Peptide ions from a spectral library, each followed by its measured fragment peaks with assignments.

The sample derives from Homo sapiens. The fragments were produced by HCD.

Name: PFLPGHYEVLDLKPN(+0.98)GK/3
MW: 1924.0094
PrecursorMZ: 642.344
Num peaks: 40
110.07 20 imm H
120.08 8 imm F
129.10 26 y1-H2O
136.08 8 imm Y
204.13 29 y2
217.13 87 a2
245.13 100 b2
288.12 9
292.14 16 internal PGH
311.18 6
319.16 9 y3
325.17 11 b6^2
358.21 21 b3
398.20 22 y4-H2O
416.21 83 y4
455.21 9 internal PGHY
457.23 7 internal EVLD
471.23 17 b8^2
512.29 7 b5
544.31 15 y5
584.25 16 internal PGHYE
649.35 10 b6
657.39 18 y6
683.31 17 internal PGHYEV
697.33 7
707.37 11 y12^2
772.42 14 y7
775.40 11 y14-H2O^2
784.41 47 y14^2
796.40 14
840.95 14 y15^2
885.50 17 y8
911.42 17
914.98 8
984.57 9 y9
1024.51 20
1113.61 12 y10
1152.60 6
1153.60 7 b10
1276.68 11 y11
Estimated confidence: 99%

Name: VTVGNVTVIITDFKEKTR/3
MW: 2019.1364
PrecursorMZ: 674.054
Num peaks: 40
128.11 56
129.10 11
138.09 12
172.07 13 internal GN
173.13 100 a2
175.12 12 y1
183.11 45 b2-H2O
201.12 65 b2
244.17 11
271.14 34 internal VGN
282.18 22 b3-H2O
314.21 14 internal TVI
325.19 12
337.15 22
342.21 12
354.18 16
404.26 19 y3
408.23 13
436.22 24
453.25 31 b5-H2O
454.23 18 b5-NH3
471.26 15 b5
512.78 14 y8^2
533.31 21 y4
569.32 20 y9^2
625.86 32 y10^2
661.40 13 y5
725.92 45 y12^2
808.47 40 y6
860.98 34 y15^2
861.49 45 y15^2 13C
875.44 11
910.52 25 y16^2
911.02 36 y16^2 13C
923.50 26 y7
1024.55 83 y8
1137.63 70 y9
1250.72 59 y10
1349.79 20 y11
1450.83 21 y12
Estimated confidence: 99%

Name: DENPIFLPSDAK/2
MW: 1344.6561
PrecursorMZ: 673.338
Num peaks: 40
110.07 6
120.08 7 imm F
129.10 15 y1-H2O
130.09 4 y1-NH3
147.11 6 y1
175.12 7
181.06 17
183.15 29 internal PI-CO
199.07 8
211.15 18 internal PI
212.10 5 internal NP
217.08 35 a2
218.15 23 y2
226.08 5
226.12 4
227.07 4 b2-H2O
245.08 33 b2
251.15 5
282.11 5 internal PSD-H2O
291.14 4
300.12 18 internal PSD
308.16 8
325.19 8 internal NPI
333.18 6 y3
352.12 5
358.22 16 internal PIF
359.12 11 b3
371.16 15 internal PSDA
389.17 5
420.21 4 y4
443.31 6
456.17 6 b4
471.30 5 internal PIFL
499.25 14 y5-H2O
517.27 100 y5
612.34 5 y6-H2O
630.35 26 y6
777.42 47 y7
890.50 8 y8
987.56 27 y9
Estimated confidence: 99%